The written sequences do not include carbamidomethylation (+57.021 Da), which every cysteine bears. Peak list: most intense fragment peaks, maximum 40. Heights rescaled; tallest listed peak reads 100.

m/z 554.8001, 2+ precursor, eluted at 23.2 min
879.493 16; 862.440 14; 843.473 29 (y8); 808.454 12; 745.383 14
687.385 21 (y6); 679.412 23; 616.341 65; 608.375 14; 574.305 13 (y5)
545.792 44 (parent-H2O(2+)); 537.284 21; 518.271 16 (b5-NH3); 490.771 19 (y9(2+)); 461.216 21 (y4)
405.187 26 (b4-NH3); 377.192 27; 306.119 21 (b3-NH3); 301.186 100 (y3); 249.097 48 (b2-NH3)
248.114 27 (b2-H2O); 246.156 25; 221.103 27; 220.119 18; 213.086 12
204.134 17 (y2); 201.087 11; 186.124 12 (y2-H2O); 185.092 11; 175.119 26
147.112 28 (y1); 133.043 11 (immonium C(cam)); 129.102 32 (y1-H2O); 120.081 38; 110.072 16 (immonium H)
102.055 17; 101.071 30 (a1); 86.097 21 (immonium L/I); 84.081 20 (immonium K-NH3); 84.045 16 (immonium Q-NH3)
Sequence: QHGVILCPGK - 99%
Modified residues: only the fixed ones
Formula: C48H81N15O13S
Calculated monoisotopic mass: 1107.5859 Da
Intensity explained: 60%
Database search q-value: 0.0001
Organism: Toxoplasma gondii
Neutral mass: 1107.586 Da

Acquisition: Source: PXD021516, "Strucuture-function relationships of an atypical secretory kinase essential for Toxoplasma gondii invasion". Species sampled: Toxoplasma gondii GT1. RON4 immunoprecipitate run into SDS-PAGE gel, in-gel trypsin digestion, nanoLC (Easy nLC 1000, C18) on Q Exactive Plus Orbitrap. Digested with trypsin. Acquired on Q Exactive Plus.